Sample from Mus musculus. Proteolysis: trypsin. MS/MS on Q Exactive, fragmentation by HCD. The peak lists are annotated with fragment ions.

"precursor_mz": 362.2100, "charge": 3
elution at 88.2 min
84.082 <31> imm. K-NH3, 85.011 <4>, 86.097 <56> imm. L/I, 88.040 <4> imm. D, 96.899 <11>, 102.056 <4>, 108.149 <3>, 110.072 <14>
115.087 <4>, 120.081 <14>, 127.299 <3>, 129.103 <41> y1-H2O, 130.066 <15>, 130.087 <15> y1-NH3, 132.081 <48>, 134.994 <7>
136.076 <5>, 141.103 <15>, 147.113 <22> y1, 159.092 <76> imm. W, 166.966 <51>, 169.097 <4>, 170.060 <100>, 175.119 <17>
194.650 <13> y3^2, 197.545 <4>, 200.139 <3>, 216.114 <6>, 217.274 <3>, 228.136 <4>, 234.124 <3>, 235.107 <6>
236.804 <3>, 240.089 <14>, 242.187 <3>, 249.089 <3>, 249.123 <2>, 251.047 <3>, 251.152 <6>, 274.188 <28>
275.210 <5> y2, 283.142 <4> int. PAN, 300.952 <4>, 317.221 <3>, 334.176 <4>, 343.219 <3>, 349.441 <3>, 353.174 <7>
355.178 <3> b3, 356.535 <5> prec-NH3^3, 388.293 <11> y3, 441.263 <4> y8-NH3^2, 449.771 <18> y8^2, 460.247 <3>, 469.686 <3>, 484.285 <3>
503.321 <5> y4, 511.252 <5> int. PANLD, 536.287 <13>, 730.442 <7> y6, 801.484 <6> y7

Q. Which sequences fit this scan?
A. WPANLDLKK 0.99

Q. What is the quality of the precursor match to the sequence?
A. That is an error of +0.5 ppm, since the calculated m/z is 362.2098.

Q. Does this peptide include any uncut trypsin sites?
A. 1, namely after K8.